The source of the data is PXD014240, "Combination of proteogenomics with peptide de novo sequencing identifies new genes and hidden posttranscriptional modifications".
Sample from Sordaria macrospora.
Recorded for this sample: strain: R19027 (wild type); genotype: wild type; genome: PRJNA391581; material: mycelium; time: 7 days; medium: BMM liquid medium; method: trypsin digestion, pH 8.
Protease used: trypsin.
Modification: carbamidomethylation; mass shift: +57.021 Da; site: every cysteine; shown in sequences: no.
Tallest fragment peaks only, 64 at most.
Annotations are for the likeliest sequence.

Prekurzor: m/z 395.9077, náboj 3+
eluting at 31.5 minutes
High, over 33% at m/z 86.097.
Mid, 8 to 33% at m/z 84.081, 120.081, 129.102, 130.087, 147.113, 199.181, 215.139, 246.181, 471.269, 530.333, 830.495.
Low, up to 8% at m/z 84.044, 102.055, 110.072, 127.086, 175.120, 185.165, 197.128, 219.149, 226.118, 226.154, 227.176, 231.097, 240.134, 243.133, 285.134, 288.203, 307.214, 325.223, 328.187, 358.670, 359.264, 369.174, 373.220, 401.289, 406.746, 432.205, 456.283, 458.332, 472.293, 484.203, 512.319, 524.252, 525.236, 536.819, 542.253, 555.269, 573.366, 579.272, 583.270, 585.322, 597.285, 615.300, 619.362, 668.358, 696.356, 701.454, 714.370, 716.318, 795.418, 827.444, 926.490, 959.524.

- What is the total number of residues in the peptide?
  Residue count: 10.

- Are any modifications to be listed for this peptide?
  Modifications to report: none.

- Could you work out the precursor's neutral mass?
  Result 1184.701 Da; calc: (m/z − 1.00728) × 3.

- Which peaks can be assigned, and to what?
  y1 147.113, y2 246.181, y3 359.264, y4 458.332, y5 573.366, y6 701.454, y7 830.495, y8 959.524, y9^2 536.819, b2 227.176, b7 827.444, y1-H2O 129.102, y1-NH3 130.087, y7-H2O^2 406.746, y8-H2O^2 471.269, a2 199.181, int(LE-CO) 215.139, int(LE) 243.133, int(DVL) 328.187, int(KDVL) 456.283, E-H2O immonium 84.044, K-NH3 immonium 84.081, L/I immonium 86.097, E immonium 102.055

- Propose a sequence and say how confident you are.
  LLEEKDVLVK
Confidence: 99%
Further peaks fit a co-eluting peptide: KPVFFVFHGGSGSSK (4+), giving b2 226.154, b3 325.223, b4 472.293, y7 579.272, b5 619.362